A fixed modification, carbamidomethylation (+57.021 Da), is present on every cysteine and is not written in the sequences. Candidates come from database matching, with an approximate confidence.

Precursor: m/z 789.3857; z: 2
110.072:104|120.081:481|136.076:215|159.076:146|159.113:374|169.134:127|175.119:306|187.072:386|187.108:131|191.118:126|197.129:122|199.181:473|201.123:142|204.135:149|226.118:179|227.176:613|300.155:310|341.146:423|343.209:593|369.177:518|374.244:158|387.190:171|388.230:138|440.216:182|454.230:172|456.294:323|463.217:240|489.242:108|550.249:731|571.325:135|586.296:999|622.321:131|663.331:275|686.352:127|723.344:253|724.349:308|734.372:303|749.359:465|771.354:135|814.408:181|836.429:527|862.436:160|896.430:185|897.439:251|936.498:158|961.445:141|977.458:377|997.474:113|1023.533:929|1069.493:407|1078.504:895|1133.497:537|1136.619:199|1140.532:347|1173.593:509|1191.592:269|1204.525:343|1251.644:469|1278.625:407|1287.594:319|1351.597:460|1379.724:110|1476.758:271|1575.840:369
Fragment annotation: {"204.135": "y2", "463.217": "y5", "550.249": "y6", "663.331": "y7", "734.372": "y8", "862.436": "y9", "977.458": "y10", "1078.504": "y11", "1191.592": "y12", "1278.625": "y13", "187.072": "b2", "300.155": "b3", "387.190": "b4", "187.108": "y2-NH3", "1173.593": "y12-H2O", "369.177": "b4-H2O", "897.439": "b9-H2O", "159.076": "a2"}
Best hit: DALSLTDQAISSGDGK, probability 99%
Modifications: none; Monoisotopic mass: 1576.7580 Da; Matched intensity: 31%; Source protein: DNA polymerase III subunit gamma/tau (dnaX, A0A7H8UJX5); Taxon: Enterobacter cloacae; Neutral mass: 1576.757 Da; Order taken from the database: D1-A2, S12-D14, G15-K16

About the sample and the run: The sample was taken from Enterobacter cloacae. Sample details: strain: ATCC 23355; material: cell lysate; extract: streptavidin enrichment of click-labelled proteins. Proteolytic enzyme: trypsin. Mass spectrometer used: Q Exactive Plus. Multiply charged fragments may be listed at their singly charged m/z, since the data were charge-deconvoluted.